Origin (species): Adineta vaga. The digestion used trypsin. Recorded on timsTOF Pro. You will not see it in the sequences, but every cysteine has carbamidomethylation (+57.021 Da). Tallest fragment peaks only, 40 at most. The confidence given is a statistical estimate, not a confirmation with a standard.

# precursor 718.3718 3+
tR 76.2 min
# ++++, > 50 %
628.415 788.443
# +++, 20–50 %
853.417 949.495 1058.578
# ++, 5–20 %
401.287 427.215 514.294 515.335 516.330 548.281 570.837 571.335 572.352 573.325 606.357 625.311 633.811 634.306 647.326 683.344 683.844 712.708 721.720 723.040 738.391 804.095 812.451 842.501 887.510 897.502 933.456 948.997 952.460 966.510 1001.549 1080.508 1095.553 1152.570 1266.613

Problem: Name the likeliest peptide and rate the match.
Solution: IYHPNIDLEGNVCLNILR - 90%

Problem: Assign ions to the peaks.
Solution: 401.287 -> y3+, 427.215 -> b7++, 515.335 -> y4+, 548.281 -> b9++, 625.311 -> b5+, 628.415 -> y5+, 633.811 -> b11++, 683.344 -> b12++, 683.844 -> b12++ isotope, 712.708 -> prec-NH3+++, 738.391 -> b6+, 788.443 -> y6+, 853.417 -> b7+, 887.510 -> y7+, 933.456 -> b16++, 949.495 -> b8-NH3+, 966.510 -> b8+, 1001.549 -> y8+, 1058.578 -> y9+, 1095.553 -> b9+, 1152.570 -> b10+, 1266.613 -> b11+

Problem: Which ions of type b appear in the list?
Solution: b5, b6, b7, b8, b9, b10, b11, b12 and b16.

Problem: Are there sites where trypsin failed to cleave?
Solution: No missed cleavages.